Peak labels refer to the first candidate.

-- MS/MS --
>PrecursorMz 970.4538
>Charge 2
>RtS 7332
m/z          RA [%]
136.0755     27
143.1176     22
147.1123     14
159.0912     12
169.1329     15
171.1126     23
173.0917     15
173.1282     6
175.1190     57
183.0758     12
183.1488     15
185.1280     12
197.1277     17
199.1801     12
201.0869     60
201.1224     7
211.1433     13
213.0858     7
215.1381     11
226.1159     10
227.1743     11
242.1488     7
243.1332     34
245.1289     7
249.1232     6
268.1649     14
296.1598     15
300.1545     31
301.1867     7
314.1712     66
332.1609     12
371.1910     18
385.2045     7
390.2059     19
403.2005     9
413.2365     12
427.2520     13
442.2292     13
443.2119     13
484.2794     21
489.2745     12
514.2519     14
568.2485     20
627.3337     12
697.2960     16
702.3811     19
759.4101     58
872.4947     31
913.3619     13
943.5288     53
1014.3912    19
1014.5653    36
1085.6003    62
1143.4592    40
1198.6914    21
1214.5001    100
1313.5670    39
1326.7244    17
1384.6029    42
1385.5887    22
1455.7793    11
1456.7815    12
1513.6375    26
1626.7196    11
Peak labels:
175.12 → y1 +R
568.25 → y4 +FMD
697.30 → y5 +E
913.36 → y7 +SE
1143.46 → y9 +ET
1214.50 → y10 +A
1313.57 → y11 +V
1384.60 → y12 +A
1626.72 → y14 +VE[+14.0157]
201.09 → b2 +EA
314.17 → b3 +L
413.24 → b4 +V
627.33 → b6 +E[+14.0157]A
183.08 → b2-H2O
296.16 → b3-H2O
173.09 → a2
242.15 → internal AVA
300.15 → internal VAE
371.19 → internal AVAE
385.20 → internal E[+14.0157]AVA
427.25 → internal ALVE[+14.0157]
Peptide: EALVE[+14.0157]AVAETSEEFMDR (0.60); another sequence or form (0.40)

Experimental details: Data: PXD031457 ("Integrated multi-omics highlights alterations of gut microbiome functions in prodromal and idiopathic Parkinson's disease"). The proteins had been digested by trypsin. Acquisition instrument: Q Exactive HF.